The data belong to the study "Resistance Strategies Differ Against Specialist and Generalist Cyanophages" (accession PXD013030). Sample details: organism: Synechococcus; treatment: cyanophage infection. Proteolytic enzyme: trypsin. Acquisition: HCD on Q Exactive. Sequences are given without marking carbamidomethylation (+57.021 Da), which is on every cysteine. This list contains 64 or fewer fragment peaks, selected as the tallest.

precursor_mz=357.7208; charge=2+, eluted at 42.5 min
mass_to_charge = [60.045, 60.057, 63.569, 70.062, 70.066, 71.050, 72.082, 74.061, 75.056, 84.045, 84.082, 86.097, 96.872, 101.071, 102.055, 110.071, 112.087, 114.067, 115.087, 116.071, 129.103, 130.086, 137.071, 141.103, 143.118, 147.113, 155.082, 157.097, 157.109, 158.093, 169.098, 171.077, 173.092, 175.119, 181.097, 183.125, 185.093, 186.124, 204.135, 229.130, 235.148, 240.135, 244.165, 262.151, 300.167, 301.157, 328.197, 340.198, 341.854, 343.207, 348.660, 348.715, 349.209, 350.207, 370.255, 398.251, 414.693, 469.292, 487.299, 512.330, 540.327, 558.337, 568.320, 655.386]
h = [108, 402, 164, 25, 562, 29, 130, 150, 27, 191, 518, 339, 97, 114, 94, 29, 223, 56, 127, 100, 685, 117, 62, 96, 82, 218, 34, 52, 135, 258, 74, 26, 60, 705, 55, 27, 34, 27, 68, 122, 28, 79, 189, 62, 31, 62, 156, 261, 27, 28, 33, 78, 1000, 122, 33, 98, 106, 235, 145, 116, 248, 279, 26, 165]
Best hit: RAAVAAR
Confidence: probable, 90%
Modifications: none; Calculated mass: 713.4297 Da; Error: -3.6 ppm; Share of listed intensity explained: 39%; Bonds covered: 5 of 6; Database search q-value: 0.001; Observed mass: 713.427 Da
Labelled peaks: 175.119 = y1 +R; 487.299 = y5; 558.337 = y6 +A; 398.251 = b4; 469.292 = b5 +A; 235.148 = b5^2+; 540.327 = b6 +A; 157.109 = y1-H2O; 158.093 = y1-NH3; 229.130 = y2-NH3; 300.167 = y3-NH3; 262.151 = b6-NH3^2+; 370.255 = a4; 512.330 = a6; 348.715 = precursor-H2O^2+; 349.209 = precursor-NH3^2+; 72.082 = imm(V); 112.087 = imm(R-NH3)